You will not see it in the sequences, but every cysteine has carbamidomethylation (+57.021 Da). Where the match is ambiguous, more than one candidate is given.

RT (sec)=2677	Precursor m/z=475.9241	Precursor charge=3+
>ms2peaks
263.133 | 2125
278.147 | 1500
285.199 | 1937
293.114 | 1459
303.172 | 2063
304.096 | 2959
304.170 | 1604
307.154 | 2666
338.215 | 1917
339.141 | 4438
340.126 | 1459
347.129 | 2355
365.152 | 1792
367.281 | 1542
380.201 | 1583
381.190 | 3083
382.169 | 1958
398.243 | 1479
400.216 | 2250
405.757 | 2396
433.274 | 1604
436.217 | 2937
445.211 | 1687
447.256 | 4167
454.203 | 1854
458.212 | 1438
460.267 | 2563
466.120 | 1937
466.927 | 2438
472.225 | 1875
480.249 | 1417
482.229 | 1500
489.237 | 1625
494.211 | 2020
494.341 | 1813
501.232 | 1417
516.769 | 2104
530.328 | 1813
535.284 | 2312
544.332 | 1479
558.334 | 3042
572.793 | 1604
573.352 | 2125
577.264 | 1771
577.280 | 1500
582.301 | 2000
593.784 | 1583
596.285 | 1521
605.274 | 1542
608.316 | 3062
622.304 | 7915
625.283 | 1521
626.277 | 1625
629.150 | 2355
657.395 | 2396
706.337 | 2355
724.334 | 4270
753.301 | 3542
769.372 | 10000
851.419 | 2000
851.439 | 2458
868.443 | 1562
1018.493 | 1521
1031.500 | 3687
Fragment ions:
* 622.304 = y5
* 769.372 = y6
* 868.443 = y7
* 1031.500 = y8
* 572.793 = y9²⁺
* 608.316 = y10²⁺
* 558.334 = b5
* 657.395 = b6
* 380.201 = y3-H2O
* 381.190 = y3-NH3
* 605.274 = y5-NH3
* 851.419 = y7-NH3
* 530.328 = a5
* 339.141 = int(SHN)
* 447.256 = int(ALYV)
Peptide matches:
1. PLALYVFSHNHK [secure, 99%]
Molecular formula: C68H100N18O16
Precursor error: -4.2 ppm
Cleavages seen: 6 of 11
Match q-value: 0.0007
Species: Homo sapiens
Observed mass: 1424.750 Da

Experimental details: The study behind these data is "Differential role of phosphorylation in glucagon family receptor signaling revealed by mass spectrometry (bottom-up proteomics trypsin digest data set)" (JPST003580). Sampled organism(s): Homo sapiens. Conditions of this sample: strain: FreeStyle 293-F; material: cells; treatment: biotinylated GCGR agonist; dose: 1 µM; time: 10 min. Enzyme used for proteolysis: trypsin.